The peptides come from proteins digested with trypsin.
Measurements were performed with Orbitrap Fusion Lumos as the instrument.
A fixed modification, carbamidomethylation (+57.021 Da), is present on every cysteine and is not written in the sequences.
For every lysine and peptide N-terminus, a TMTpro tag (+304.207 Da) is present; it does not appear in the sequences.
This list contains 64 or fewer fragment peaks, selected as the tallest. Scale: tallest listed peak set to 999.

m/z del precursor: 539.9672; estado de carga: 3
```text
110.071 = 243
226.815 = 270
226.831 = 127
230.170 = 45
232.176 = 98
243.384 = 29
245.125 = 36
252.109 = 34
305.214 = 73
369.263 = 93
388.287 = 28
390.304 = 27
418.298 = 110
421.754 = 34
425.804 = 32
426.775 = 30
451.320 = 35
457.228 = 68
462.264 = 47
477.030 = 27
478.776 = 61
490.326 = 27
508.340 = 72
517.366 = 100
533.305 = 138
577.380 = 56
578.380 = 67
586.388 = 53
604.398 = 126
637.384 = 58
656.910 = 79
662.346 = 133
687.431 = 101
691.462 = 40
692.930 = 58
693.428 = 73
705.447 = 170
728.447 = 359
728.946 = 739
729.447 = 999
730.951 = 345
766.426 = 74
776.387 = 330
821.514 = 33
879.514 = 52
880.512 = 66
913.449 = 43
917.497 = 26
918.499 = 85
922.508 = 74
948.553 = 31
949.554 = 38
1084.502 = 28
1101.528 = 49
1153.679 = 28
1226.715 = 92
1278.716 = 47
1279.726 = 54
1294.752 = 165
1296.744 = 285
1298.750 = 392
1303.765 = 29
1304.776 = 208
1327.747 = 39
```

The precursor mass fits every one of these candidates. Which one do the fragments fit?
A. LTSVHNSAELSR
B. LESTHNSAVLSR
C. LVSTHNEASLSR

Option C. b and y ions with a match: 8 for A, 1 for B and 13 for C.

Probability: 0.99
Identified fragments: [(110.071, "Imm-H"), (245.125, "y2-17"), (305.214, "tag ion"), (390.304, "a1"), (418.298, "b1"), (421.754, "b5^2"), (457.228, "y8^2"), (462.264, "y4"), (478.776, "b6^2"), (517.366, "b2"), (533.305, "y5"), (586.388, "b3-18"), (604.398, "b3"), (662.346, "y6"), (687.431, "b4-18"), (705.447, "b4"), (776.387, "y7"), (913.449, "y8"), (1084.502, "y10-17"), (1101.528, "y10")]